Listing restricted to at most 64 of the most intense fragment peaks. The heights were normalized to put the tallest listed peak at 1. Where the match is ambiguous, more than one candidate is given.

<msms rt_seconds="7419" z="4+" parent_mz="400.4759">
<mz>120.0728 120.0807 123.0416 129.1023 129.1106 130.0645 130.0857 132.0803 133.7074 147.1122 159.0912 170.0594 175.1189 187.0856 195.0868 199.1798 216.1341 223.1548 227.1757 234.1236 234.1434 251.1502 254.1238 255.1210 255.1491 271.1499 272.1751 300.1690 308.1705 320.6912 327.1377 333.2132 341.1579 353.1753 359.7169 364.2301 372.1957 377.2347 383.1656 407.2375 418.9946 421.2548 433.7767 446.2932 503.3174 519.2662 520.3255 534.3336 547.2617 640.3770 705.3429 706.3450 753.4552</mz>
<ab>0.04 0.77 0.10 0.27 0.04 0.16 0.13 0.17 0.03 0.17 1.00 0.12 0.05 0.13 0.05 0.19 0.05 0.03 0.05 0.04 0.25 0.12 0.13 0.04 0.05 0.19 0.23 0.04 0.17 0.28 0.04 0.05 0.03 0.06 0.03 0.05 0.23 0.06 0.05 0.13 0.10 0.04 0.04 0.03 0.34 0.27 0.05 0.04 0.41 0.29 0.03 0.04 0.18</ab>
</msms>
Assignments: Imm-F 120.0807 | y1-H2O 129.1023 | y1-NH3 130.0857 | y1 147.1122 | Imm-W 159.0912 | int. HG 195.0868 | int. IL-CO 199.1798 | y2-H2O 216.1341 | int. LH-CO 223.1548 | int. IL 227.1757 | y2 234.1434 | int. LH 251.1502 | b2-NH3 254.1238 | b2 271.1499 | int. WI-CO 272.1751 | int. WI 300.1690 | int. LHG 308.1705 | y6++ 320.6912 | y3 333.2132 | int. ILH 364.2301 | a3 372.1957 | y7++ 377.2347 | b3-NH3 383.1656 | int. HGLV 407.2375 | int. ILHG 421.2548 | y8++ 433.7767 | y4 446.2932 | y5 503.3174 | a4 519.2662 | b4 547.2617 | y6 640.3770 | y7 753.4552
First choice: NREFWILHGLVSK, 99%
Mods: none | Monoisotopic mass: 1597.8729 Da | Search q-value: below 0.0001 | From protein: Glutamate 5-kinase (PRO1, P32264) | Position in protein: 309-321 | Protein's organism: Saccharomyces cerevisiae | Measured neutral mass: 1597.874 Da

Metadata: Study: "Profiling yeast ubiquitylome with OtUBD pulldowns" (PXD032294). The sample under study is from Saccharomyces cerevisiae. Sample conditions: material: whole cell lysate, affinity pulldown eluate; medium: YPD; time: mid-exponential phase. Cleaved with trypsin. The instrument was Q Exactive.